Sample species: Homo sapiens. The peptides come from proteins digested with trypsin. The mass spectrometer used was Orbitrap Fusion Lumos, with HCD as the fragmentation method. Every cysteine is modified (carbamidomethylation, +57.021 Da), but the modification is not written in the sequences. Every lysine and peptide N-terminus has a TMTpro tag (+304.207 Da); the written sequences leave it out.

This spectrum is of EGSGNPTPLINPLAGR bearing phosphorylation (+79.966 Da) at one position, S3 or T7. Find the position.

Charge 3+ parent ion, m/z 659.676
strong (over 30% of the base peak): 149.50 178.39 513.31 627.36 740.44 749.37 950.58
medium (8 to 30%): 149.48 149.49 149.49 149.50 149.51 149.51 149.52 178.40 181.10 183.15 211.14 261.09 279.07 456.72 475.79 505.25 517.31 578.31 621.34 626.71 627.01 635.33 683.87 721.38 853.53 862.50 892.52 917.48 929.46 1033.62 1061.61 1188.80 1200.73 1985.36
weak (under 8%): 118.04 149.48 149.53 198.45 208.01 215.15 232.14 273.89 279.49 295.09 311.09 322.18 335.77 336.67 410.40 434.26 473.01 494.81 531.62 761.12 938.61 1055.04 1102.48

With the modification at T7, the peptide reads EGSGNPT(ph)PLINPLAGR. It is T7, and not S3, that fits b3 at 578.31, b4 at 635.33 and b5 at 749.37.

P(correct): 99%
Annotated peaks: 232.14 [y2]; 513.31 [y5]; 627.36 [y6]; 740.44 [y7]; 853.53 [y8]; 950.58 [y9]; 475.79 [y9^2]; 434.26 [b1]; 578.31 [b3]; 635.33 [b4]; 749.37 [b5]; 1033.62 [y10-H3PO4]; 517.31 [y10-H3PO4^2]; 929.46 [b7-H3PO4]; 721.38 [a5]; 627.01 [precursor-H3PO4^3]; 183.15 [internal PL-CO]; 211.14 [internal PL]; 279.07 [internal PT(ph)]